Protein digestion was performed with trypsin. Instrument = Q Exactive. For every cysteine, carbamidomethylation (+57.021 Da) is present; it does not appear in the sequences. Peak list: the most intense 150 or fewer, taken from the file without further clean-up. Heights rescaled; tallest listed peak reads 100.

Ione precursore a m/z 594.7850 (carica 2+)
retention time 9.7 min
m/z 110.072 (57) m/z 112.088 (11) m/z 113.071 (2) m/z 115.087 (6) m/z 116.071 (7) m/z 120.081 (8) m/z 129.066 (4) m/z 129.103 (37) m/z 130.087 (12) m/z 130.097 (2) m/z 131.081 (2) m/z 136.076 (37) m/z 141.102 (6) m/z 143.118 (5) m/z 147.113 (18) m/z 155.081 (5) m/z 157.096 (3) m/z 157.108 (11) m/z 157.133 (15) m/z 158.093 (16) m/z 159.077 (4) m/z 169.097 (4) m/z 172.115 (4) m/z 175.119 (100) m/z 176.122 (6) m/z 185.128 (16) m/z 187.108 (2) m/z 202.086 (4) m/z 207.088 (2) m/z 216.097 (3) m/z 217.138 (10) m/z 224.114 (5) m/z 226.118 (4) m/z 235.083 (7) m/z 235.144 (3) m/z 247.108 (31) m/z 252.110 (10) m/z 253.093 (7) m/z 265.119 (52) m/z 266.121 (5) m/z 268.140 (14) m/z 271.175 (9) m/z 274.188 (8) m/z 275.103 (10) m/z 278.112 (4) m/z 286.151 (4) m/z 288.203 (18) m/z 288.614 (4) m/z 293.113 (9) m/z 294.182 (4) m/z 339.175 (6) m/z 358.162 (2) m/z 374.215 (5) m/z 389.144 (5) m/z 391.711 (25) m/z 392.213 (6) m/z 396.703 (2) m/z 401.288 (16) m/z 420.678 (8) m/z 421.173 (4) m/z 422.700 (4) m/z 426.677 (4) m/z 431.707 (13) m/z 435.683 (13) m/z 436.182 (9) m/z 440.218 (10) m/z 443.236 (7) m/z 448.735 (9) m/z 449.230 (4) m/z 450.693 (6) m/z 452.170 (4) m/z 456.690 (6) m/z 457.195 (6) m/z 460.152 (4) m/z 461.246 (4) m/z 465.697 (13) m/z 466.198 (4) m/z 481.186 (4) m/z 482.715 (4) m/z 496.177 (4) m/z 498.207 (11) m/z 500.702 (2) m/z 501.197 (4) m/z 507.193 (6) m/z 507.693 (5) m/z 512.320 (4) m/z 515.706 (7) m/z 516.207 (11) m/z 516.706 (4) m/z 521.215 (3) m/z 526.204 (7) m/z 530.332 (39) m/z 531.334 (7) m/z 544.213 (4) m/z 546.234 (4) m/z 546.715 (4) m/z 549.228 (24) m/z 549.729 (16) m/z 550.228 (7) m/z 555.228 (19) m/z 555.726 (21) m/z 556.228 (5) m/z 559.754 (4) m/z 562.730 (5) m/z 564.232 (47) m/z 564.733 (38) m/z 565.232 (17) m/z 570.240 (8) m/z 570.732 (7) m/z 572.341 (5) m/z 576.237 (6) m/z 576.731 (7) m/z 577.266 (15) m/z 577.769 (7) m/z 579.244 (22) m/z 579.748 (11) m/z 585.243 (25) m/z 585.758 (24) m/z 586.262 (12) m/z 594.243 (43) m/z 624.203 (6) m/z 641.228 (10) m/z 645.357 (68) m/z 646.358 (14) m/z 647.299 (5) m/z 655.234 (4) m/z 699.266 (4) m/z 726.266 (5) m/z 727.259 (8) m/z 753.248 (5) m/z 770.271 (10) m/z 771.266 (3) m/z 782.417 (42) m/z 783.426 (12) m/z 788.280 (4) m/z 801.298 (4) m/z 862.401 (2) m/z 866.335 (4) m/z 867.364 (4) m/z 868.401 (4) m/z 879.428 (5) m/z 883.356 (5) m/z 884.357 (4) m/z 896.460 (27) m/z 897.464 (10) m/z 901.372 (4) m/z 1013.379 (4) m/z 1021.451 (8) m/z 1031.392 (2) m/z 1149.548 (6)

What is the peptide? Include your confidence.
EYNHDEIIR
Probability correct: 0.99
Not ruled out: none in contention

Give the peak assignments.
imm H 110.072, imm R-NH3 112.088, imm Y 136.076, y1-H2O+ 157.108, y1-NH3+ 158.093, y1+ 175.119, y1+ isotope 176.122, internal NH-CO 224.114, internal NH 252.110, internal HD 253.093, a2+ 265.119, a2+ isotope 266.121, y2-NH3+ 271.175, b2-H2O+ 275.103, internal YN 278.112, y2+ 288.203, b2+ 293.113, internal DEI 358.162, b3-H2O+ 389.144, y6++ 391.711, y6++ isotope 392.213, y3+ 401.288, y7-NH3++ 440.218, y7++ 448.735, internal NHDE 496.177, y4-H2O+ 512.320, b4-H2O+ 526.204, y4+ 530.332, y4+ isotope 531.334, b4+ 544.213, b5-H2O+ 641.228, y5+ 645.357, y5+ isotope 646.358, b6-H2O+ 770.271, y6+ 782.417, y6+ isotope 783.426, b6+ 788.280, y7-NH3+ 879.428, b7-H2O+ 883.356, b7-H2O+ isotope 884.357, y7+ 896.460, y7+ isotope 897.464, b7+ 901.372

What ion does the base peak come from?
The ion observed at m/z 175.119 is y1+. It represents the last residue (R), charge 1+.

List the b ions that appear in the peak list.
b2, b4, b6 and b7.

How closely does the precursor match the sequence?
Calculated m/z: 594.7858; error: -1.4 ppm.

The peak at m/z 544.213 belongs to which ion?
At m/z 544.213 the ion is b4+, which denotes the first 4 residues (EYNH), charge 1+.